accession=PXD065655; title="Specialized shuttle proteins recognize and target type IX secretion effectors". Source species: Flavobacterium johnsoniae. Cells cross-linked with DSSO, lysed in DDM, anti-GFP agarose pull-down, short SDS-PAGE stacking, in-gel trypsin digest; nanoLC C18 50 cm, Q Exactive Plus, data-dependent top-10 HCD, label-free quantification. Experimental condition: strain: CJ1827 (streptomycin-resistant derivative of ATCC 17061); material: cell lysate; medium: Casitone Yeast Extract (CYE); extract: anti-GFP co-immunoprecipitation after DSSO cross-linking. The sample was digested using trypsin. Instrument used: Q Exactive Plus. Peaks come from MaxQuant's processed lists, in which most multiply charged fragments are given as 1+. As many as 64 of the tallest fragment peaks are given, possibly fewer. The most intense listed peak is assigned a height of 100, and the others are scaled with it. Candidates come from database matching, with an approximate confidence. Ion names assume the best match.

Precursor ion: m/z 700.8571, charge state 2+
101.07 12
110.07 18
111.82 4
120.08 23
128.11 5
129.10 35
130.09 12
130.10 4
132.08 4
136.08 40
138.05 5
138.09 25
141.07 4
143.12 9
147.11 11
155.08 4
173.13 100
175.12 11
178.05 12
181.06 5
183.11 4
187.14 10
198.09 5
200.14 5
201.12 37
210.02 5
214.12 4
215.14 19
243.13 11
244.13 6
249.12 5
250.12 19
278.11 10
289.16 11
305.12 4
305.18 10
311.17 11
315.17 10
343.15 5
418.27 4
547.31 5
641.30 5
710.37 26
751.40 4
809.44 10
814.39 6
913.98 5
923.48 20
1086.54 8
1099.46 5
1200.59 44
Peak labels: 147.11: y1 +K; 305.18: y3 +SA; 418.27: y4 +L; 547.31: y5 +E; 710.37: y6 +Y; 809.44: y7 +V; 923.48: y8 +N; 1086.54: y9 +Y; 1200.59: y10 +N; 201.12: b2 +TV; 315.17: b3 +N; 129.10: y1-H2O; 130.09: y1-NH3; 200.14: y2-H2O; 183.11: b2-H2O; 173.13: a2; 214.12: internal VN; 215.14: internal EL-CO; 243.13: internal EL; 250.12: internal NY-CO; 278.11: internal NY; 136.08: imm(Y)
Best match: TVNYNVYELSAK
Match confidence: very high
Not ruled out: none close
PTMs: none | Formula: C63H97N15O21 | Calculated monoisotopic mass: 1399.6983 Da | Precursor error: +0.9 ppm | Backbone bonds with an ion: 9 of 11 | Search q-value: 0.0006 | Residues whose order the peaks leave open: T1-V2, S10-A11